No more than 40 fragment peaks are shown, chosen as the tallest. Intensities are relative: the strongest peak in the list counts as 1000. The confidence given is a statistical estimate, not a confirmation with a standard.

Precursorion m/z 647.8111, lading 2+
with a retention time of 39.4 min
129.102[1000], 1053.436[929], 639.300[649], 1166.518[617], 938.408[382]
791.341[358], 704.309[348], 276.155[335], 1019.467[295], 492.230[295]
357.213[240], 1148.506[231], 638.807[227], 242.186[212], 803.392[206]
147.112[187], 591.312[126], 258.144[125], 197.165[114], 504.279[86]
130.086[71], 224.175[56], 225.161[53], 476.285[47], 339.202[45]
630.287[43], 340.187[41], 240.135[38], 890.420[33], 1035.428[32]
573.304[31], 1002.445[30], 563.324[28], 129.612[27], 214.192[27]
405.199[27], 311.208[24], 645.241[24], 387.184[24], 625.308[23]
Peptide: KLDFSPDSEEK (prob. 99%)
Theoretical neutral mass: 1293.6089 Da
Precursor mass error: -0.9 ppm
Explained intensity: 96%
Cleavages seen: 9 of 10
Protein match: Beta-catenin-like protein 1 homolog (ctnnbl1, Q9UUK1)
Organism: Schizosaccharomyces pombe
Neutral mass: 1293.608 Da
Residues the ladder does not order: P6-D7
Annotated peaks:
y1-H2O 129.102
y1-NH3 130.086
y1 147.112
a2 214.192
b2-H2O 224.175
b2-NH3 225.161
b2 242.186
y2-H2O 258.144
y2 276.155
b3-H2O 339.202
b3-NH3 340.187
b3 357.213
y3-H2O 387.184
y3 405.199
a4 476.285
y4 492.230
b4 504.279
b5-H2O 573.304
b5 591.312
precursor-H2O²⁺ 638.807
precursor-NH3²⁺ 639.300
y6 704.309
y7 791.341
b7 803.392
b8 890.420
y8 938.408
b9-NH3 1002.445
b9 1019.467
y9-H2O 1035.428
y9 1053.436
b10 1148.506
y10 1166.518

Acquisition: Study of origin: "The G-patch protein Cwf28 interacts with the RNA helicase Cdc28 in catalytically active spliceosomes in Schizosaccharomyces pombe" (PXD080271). The biological source of the sample is Schizosaccharomyces pombe. Sample details: strain: h- cwf28-TAP::KanMX4; genotype: Cwf28 C-terminally TAP-tagged; material: tandem affinity purification eluate from cells; treatment: bait: Cwf28-TAP; medium: YE + 5S, 32 °C; extract: tandem affinity purification, tryptic digest. enzyme=trypsin. MS/MS on LTQ Orbitrap Elite, fragmentation by HCD.